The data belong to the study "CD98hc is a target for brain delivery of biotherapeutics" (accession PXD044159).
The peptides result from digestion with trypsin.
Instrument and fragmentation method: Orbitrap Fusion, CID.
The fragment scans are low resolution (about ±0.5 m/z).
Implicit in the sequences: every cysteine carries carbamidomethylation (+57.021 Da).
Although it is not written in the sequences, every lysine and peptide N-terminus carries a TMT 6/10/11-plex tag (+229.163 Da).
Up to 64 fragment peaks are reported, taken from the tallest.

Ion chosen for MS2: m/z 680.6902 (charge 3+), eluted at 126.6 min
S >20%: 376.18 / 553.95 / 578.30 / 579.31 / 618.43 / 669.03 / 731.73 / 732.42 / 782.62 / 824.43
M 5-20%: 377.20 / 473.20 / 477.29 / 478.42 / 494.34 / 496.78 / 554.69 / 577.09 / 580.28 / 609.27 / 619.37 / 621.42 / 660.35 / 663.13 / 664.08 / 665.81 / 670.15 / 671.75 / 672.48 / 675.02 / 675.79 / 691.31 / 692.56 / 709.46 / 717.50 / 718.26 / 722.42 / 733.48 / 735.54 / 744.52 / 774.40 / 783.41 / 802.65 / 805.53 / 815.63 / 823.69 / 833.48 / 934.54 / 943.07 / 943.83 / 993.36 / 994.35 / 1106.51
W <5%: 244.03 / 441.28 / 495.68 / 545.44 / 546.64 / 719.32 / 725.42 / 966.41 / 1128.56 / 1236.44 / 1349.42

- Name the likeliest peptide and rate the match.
  GSTMEEELENITTK
Confidence: very strong, 99%

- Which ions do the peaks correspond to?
  376.18 y1, 377.20 y1 iso1, 477.29 y2, 478.42 y2 iso1, 553.95 b8^2+, 578.30 y3, 579.31 y3 iso1, 609.27 b9-H2O^2+, 618.43 b9^2+, 691.31 y4, 731.73 b11^2+, 782.62 b12^2+, 805.53 y5, 934.54 y6, 993.36 b7, 994.35 b7 iso1, 1106.51 b8, 1349.42 b10

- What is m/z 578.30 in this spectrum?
  For m/z 578.30, the assignment is y3: the last 3 residues (TTK), charge 1+.

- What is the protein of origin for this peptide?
  Cytosolic phospholipase A2 (PLA2G4A, P47712), residues 414 to 427.